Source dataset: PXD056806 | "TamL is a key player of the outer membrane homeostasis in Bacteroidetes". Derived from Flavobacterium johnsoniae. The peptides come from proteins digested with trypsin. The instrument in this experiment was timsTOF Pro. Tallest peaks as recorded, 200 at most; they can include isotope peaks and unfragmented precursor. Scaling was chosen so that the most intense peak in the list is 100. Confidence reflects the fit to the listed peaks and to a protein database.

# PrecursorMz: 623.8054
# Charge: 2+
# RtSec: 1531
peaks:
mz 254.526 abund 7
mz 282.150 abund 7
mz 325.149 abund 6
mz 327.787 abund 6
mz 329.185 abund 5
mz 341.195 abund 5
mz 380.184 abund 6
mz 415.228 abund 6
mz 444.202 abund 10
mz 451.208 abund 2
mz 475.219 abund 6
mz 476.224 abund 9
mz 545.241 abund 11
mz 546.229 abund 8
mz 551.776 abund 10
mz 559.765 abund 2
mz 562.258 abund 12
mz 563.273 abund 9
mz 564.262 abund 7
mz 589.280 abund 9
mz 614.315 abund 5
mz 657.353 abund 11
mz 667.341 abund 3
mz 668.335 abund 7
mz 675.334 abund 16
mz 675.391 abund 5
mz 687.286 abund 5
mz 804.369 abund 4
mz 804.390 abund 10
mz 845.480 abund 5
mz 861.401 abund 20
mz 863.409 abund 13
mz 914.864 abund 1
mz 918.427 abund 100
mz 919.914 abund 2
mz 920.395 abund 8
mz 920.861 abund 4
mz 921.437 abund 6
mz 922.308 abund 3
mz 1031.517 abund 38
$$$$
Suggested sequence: AGSLGGELSDNAR
How sure: firm
Modified residues: none | Elemental formula: C49H83N17O21 | Calculated monoisotopic mass: 1245.5949 Da | Neutral mass: 1245.596 Da | Residues whose order the peaks leave open: A1-G2, D10-R13
Ion assignments:
  329.185 b4
  451.208 y9-NH3 2+
  475.219 y4
  545.241 y5-NH3
  559.765 y11 2+
  562.258 y5
  667.341 b8-H2O
  675.334 y6
  804.390 y7
  861.401 y8
  918.427 y9
  1031.517 y10